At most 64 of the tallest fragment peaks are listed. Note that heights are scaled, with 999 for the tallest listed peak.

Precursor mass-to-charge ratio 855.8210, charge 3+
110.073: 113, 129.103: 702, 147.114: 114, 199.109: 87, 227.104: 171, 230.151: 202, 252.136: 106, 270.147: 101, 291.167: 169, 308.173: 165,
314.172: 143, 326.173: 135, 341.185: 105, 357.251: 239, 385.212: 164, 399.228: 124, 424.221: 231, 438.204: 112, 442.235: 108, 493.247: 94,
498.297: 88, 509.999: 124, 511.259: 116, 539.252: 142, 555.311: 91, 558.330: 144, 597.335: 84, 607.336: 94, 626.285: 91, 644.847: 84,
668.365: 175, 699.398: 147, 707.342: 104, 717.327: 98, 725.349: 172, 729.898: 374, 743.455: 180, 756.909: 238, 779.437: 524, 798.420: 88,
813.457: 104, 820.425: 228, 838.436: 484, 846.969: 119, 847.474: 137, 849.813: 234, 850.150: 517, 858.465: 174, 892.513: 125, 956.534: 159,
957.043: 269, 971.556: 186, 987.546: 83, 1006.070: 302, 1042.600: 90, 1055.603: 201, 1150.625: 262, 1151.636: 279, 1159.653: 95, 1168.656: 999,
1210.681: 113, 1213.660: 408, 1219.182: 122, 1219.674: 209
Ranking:
1. KTPEVVQSTRPIIEGSISQGTPIK, 90%
Chemical formula: C112H193N31O37
Error: +9.3 ppm
Bonds covered: 9 of 23
Protein match: Nuclear receptor corepressor 1 (NCOR1, O75376)
Fragment ions:
* 129.10 = y1-18
* 147.11 = y1
* 230.15 = b2
* 326.17 = int PEV
* 357.25 = y3
* 498.30 = y5-17
* 555.31 = b5
* 779.44 = y22^3
* 849.81 = precursor-18^3
* 850.15 = precursor-17^3
* 892.51 = y17^2
* 956.53 = y18^2
* 957.04 = y18^2 13C
* 987.55 = y10
* 1006.07 = y19^2
* 1055.60 = y20^2
* 1159.65 = y22-18^2
* 1168.66 = y22^2
* 1210.68 = y23-17^2
* 1219.18 = y23^2
* 1219.67 = y23^2 13C

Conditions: The sample comes from Homo sapiens. Digestion of the proteins employed trypsin. Fragmentation | HCD.